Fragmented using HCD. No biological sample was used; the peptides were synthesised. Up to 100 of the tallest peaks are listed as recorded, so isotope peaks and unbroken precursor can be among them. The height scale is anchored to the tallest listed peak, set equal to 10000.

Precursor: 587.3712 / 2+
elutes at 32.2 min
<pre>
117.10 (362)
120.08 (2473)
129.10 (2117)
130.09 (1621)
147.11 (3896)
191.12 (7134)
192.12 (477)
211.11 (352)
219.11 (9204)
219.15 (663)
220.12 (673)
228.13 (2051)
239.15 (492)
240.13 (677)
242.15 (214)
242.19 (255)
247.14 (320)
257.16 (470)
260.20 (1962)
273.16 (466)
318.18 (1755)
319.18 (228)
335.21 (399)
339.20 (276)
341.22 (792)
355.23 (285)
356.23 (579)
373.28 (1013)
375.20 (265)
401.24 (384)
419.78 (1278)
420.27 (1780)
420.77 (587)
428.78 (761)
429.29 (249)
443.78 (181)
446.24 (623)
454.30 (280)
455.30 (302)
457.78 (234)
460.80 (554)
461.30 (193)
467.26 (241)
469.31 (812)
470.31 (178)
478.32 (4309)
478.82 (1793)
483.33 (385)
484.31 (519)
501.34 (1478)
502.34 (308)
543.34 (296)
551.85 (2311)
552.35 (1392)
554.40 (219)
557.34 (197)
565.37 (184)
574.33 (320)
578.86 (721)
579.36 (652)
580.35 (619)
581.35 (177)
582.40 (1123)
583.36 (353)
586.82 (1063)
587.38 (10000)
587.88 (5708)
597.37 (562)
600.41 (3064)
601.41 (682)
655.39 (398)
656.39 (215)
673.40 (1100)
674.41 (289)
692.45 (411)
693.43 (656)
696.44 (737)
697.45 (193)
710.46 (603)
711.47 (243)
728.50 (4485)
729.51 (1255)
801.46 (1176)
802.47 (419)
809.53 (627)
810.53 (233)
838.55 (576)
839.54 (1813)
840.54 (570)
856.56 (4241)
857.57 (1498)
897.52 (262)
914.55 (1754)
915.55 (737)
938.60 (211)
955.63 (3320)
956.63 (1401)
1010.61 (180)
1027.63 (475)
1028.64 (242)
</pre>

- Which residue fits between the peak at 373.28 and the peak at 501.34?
  A gap of 128.06 fits glutamine (Q), residue mass 128.06.

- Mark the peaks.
  120.08 -> imm F; 129.10 -> y1-H2O; 130.09 -> y1-NH3; 147.11 -> y1; 191.12 -> a2; 192.12 -> a2 13C; 219.11 -> b2; 219.15 -> int FV-CO; 220.12 -> b2 13C; 228.13 -> int VQ; 242.15 -> int QL; 242.19 -> y2-H2O; 247.14 -> int FV; 257.16 -> int QK; 260.20 -> y2; 318.18 -> b3; 319.18 -> b3 13C; 341.22 -> int VQL; 355.23 -> int QLI; 356.23 -> int VQK; 373.28 -> y3; 375.20 -> int FVQ; 401.24 -> b7++; 420.27 -> y7-NH3++; 420.77 -> y7-NH3++ 13C; 428.78 -> y7++; 429.29 -> y7++ 13C; 446.24 -> b4; 454.30 -> int VQLI; 455.30 -> int VQKV; 457.78 -> b8++; 469.31 -> int KVQL; 470.31 -> int KVQL 13C; 478.32 -> y8++; 478.82 -> y8++ 13C; 483.33 -> y4-H2O; 484.31 -> y4-NH3; 501.34 -> y4; 502.34 -> y4 13C; 543.34 -> y9-NH3++; 551.85 -> y9++; 552.35 -> y9++ 13C; 574.33 -> b5; 578.86 -> precursor-NH3++; 579.36 -> precursor-NH3++ 13C; 587.38 -> precursor++; 587.88 -> precursor++ 13C; 600.41 -> y5; 601.41 -> y5 13C; 655.39 -> b6-H2O; 656.39 -> b6-H2O 13C; 673.40 -> b6; 674.41 -> b6 13C; 728.50 -> y6; 729.51 -> y6 13C; 801.46 -> b7; 802.47 -> b7 13C; 839.54 -> y7-NH3; 840.54 -> y7-NH3 13C; 856.56 -> y7; 857.57 -> y7 13C; 897.52 -> b8-NH3; 914.55 -> b8; 915.55 -> b8 13C; 938.60 -> y8-NH3; 955.63 -> y8; 956.63 -> y8 13C; 1010.61 -> b9-NH3; 1027.63 -> b9; 1028.64 -> b9 13C

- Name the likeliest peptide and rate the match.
  1) AFVQKVQLIK	99%

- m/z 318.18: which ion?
  The ion b3 gives the peak at m/z 318.18; it corresponds to the first 3 residues (AFV), charge 1+.